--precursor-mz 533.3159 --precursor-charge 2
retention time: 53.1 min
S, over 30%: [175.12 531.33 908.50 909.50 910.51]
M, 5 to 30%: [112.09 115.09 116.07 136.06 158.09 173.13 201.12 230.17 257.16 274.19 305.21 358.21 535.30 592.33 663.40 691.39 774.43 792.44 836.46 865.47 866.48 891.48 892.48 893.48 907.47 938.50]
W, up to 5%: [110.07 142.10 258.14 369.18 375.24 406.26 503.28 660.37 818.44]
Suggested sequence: (+304.21)-TEGVTVR - near certain, 99%
Modifications: a TMTpro tag on the N-terminus | Cleavages seen: 6 of 6 | Species: Homo sapiens | Residues whose order the peaks leave open: none
Interpreted peaks: {"y1": 175.12, "y2": 274.19, "y3": 375.24, "y5": 531.33, "y6": 660.37, "b1": 406.26, "b2": 535.30, "b3": 592.33, "b4": 691.39, "b5": 792.44, "y1-NH3": 158.09, "y2-NH3": 257.16, "y3-NH3": 358.21, "b5-H2O": 774.43, "a4": 663.40, "internal GVT": 258.14, "R-NH3 immonium": 112.09, "cleaved tag": 305.21}

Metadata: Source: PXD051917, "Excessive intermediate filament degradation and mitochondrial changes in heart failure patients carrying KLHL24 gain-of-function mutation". The analysed material came from Homo sapiens. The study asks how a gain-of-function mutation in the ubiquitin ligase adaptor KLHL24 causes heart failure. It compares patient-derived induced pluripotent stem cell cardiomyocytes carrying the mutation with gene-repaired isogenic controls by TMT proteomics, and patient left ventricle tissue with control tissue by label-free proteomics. The digest was prepared with trypsin. Precursors were fragmented using HCD; instrument: Orbitrap Exploris 480.